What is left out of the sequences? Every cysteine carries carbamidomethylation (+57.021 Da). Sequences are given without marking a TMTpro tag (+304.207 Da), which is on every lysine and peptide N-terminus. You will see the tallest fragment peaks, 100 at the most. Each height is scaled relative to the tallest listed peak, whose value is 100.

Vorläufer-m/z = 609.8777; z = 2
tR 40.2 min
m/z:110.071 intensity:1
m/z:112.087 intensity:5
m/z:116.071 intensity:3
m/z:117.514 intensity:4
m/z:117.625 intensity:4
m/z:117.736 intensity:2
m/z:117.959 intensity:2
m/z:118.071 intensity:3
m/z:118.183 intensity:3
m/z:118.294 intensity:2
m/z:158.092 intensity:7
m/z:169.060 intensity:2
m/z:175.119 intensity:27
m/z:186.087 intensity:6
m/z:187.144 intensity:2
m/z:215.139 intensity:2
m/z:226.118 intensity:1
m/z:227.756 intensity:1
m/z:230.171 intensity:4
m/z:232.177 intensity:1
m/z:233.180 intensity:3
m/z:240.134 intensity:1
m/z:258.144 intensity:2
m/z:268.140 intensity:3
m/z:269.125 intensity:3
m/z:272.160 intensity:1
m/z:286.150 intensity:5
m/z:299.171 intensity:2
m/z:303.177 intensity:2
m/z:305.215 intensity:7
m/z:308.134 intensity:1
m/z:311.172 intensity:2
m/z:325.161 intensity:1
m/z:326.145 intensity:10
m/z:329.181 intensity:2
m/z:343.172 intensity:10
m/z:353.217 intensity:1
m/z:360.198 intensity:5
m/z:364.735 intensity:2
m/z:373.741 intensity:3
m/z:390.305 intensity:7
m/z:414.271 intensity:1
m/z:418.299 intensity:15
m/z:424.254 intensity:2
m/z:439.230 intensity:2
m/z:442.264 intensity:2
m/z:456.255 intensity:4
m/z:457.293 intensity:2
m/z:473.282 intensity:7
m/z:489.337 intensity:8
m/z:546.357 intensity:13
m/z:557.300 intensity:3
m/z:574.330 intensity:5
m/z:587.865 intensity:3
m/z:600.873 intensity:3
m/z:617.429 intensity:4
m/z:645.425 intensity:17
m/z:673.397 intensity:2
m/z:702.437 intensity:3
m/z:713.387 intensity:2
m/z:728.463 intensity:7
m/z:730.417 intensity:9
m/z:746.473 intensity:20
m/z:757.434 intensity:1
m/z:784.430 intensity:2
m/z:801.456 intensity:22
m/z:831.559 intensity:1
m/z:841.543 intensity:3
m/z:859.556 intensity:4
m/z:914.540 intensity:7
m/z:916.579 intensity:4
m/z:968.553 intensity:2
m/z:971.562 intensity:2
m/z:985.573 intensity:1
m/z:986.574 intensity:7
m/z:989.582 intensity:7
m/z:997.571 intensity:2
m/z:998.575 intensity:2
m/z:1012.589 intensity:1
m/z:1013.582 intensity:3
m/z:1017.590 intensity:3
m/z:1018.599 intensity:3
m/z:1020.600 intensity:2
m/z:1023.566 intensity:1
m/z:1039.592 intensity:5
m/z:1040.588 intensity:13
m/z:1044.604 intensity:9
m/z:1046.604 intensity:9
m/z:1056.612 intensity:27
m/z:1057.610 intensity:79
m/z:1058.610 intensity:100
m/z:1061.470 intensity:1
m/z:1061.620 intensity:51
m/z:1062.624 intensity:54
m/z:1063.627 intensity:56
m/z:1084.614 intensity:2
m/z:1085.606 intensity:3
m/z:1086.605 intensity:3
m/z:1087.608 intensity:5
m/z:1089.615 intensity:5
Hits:
1. LAGVTLGQR, near certain, 99%
PTMs: only the fixed ones
Chemical formula: C47[13C]7H96N14[15N]2O15
Precursor mass error: -0.7 ppm
Share of listed intensity explained: 30%
Cleavages seen: 8 of 8
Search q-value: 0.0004
Source protein: DNA (cytosine-5)-methyltransferase 1 (DNMT1, P26358)
Taxon: Homo sapiens
Peaks accounted for: 175.119 y(1); 303.177 y(2); 360.198 y(3); 473.282 y(4); 574.330 y(5); 673.397 y(6); 730.417 y(7); 801.456 y(8); 418.299 b(1); 489.337 b(2); 546.357 b(3); 645.425 b(4); 746.473 b(5); 859.556 b(6); 916.579 b(7); 158.092 y(1)-NH3; 286.150 y(2)-NH3; 343.172 y(3)-NH3; 456.255 y(4)-NH3; 557.300 y(5)-NH3; 713.387 y(7)-NH3; 784.430 y(8)-NH3; 728.463 b(5)-H2O; 841.543 b(6)-H2O; 390.305 a(1); 617.429 a(4); 831.559 a(6); 600.873 precursor-H2O++; 240.134 internal GVT-H2O; 258.144 internal GVT; 272.160 internal TLG; 299.171 internal LGQ; 329.181 internal AGVT; 112.087 imm R-NH3; 305.215 intact tag

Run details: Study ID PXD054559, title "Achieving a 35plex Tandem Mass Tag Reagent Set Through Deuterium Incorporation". Sample source (organism): Homo sapiens. The protease used was trypsin. Tandem mass spectra were obtained by HCD.